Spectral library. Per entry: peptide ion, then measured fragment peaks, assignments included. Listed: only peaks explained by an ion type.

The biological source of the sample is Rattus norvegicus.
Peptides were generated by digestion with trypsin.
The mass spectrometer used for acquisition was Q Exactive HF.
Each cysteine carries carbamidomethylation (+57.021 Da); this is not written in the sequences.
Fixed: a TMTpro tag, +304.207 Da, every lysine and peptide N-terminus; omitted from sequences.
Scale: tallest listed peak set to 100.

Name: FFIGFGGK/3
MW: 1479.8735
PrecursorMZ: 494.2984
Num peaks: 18
115.050 2 GG internal
120.081 100 immonium F
177.102 15 GF-CO internal
205.097 5 GF internal
226.164 3 y1(2+)
262.119 1 GFG internal
305.215 7 whole tag
424.288 7 a1
451.320 12 y1
452.283 36 b1
508.341 23 y2
565.363 51 y3
571.356 12 a2
599.351 63 b2
684.441 5 a3
712.435 19 b3
751.443 2 b4-H2O
769.456 53 b4
Chance of being right: 99%